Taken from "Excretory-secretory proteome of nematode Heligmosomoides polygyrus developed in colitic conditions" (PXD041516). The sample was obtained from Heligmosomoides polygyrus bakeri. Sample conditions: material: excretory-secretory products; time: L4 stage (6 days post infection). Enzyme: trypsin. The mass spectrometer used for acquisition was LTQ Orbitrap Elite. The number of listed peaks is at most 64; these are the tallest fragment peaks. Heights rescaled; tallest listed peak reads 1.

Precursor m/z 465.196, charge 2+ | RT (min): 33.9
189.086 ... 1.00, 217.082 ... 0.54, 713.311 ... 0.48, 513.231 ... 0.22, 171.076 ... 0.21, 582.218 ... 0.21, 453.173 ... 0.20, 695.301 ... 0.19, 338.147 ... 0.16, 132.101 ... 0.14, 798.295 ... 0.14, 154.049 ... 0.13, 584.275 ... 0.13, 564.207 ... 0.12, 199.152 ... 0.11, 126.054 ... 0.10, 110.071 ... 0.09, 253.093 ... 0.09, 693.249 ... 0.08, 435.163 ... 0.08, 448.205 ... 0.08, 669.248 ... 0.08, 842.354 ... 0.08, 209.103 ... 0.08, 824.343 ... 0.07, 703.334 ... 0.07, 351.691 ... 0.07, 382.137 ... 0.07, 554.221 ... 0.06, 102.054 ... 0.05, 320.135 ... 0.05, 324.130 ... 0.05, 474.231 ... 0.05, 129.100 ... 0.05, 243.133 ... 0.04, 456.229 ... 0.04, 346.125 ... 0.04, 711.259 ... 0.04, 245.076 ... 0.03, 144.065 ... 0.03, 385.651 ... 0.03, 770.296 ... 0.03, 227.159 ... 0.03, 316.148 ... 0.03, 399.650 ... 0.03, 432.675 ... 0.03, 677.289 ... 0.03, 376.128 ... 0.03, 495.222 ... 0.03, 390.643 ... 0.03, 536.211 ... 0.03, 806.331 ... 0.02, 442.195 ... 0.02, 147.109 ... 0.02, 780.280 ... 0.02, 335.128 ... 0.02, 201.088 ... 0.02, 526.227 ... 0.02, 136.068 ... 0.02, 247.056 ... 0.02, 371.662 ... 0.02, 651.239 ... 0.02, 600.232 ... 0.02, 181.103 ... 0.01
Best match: SEEAHDEL
How sure: high, 99%
PTMs: none | Calculated monoisotopic mass: 928.3774 Da | Matched intensity: 69% | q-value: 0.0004 | From protein: Calreticulin (crt, Q0VJ74) | Residues: 396-403 | Taxon: Heligmosomoides polygyrus | Neutral mass: 928.377 Da | Order taken from the database: none
Fragment annotation:
102.054	imm(E)
110.071	imm(H)
132.101	y1
189.086	a2
201.088	internal-EA
209.103	internal-AH
217.082	b2
243.133	y2-H2O
245.076	internal-DE
253.093	internal-HD
320.135	internal-EAH-H2O
324.130	internal-AHD
335.128	b6++
338.147	internal-EAH
346.125	b3
382.137	internal-HDE
390.643	b7-H2O++
399.650	b7++
453.173	internal-EAHD
495.222	y4-H2O
513.231	y4
526.227	a5
536.211	b5-H2O
554.221	b5
651.239	b6-H2O
669.248	b6
695.301	y6-H2O
713.311	y6
770.296	a7
780.280	b7-H2O
798.295	b7
824.343	y7-H2O
842.354	y7